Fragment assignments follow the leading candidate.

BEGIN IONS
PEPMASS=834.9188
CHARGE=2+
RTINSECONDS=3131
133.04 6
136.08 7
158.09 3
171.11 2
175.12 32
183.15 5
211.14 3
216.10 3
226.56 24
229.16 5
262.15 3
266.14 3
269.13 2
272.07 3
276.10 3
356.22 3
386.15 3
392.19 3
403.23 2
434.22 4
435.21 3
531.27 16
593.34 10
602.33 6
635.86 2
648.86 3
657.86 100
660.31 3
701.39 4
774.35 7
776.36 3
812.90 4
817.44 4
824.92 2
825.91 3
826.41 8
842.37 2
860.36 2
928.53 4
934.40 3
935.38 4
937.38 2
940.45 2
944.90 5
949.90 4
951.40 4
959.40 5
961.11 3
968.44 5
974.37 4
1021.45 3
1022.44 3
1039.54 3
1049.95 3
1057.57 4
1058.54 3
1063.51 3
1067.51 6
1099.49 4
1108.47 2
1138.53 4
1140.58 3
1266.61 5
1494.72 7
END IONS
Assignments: {"y1-NH3": 158.09, "y1": 175.12, "y3": 403.23, "y5": 602.33, "y11-H2O^2": 648.86, "y11^2": 657.86, "y6": 701.39, "parent-H2O^2": 825.91, "parent-NH3^2": 826.41, "a9": 940.45, "b9": 968.44, "y9": 1057.57, "b10": 1067.51, "b12": 1266.61, "b14": 1494.72}
Call: [Gln->pyro-Glu]-QAGDTRENLVAQVER
Certainty: almost certain, 99%
PTMs: cyclisation to pyroglutamate on the N-terminus
Molecular formula: C68H113N23O26
Precursor mass error: +0.2 ppm
Intensity explained: 48%
Backbone bonds with an ion: 6 of 14
From protein: Small ribosomal subunit protein uS4 (rpsD, H9UD70)
Taxon: Fervidobacterium pennivorans
Residues the ladder does not order: Q1-D4, T5-R6, E7-L9, A11-Q12, V13-E14

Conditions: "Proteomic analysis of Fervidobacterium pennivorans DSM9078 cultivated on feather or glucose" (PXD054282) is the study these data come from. The sample comes from Fervidobacterium pennivorans DSM 9078. Sample details: strain: DSM 9078; genome: CP003260. Enzyme: trypsin. Analysis was carried out on Orbitrap Exploris 480.